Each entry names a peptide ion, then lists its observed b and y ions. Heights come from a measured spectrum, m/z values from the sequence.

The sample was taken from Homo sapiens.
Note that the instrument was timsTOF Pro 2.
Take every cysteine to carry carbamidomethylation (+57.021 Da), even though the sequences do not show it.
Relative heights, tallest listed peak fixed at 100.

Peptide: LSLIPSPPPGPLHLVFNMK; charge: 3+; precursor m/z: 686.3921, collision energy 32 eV
201.1234 32 b2
314.2074 29 b3
392.1962 24 y3
427.2915 20 b4
524.3442 18 b5
539.2646 27 y4
675.3735 37 y12++
723.9000 100 y13++
751.4171 19 y6
767.4160 66 y14++
815.9423 40 y15++
872.4844 37 y16++
959.5560 15 b10
972.5424 18 y18++

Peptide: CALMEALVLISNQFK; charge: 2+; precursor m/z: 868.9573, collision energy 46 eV
232.0750 71 b2
345.1591 80 b3
422.2398 40 y3
476.1996 74 b4
605.2422 39 b5
623.3148 89 y5
676.2793 100 b6
736.3988 56 y6
789.3633 29 b7
849.4828 90 y7
888.4318 37 b8
948.5513 85 y8
1001.5158 67 b9
1061.6354 63 y9
1132.6725 66 y10
1261.7151 44 y11
1392.7555 36 y12
1505.8396 8 y13

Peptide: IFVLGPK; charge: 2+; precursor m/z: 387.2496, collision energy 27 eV
244.1656 20 y2
261.1598 41 b2
301.1870 41 y3
414.2711 48 y4
513.3395 56 y5
660.4079 100 y6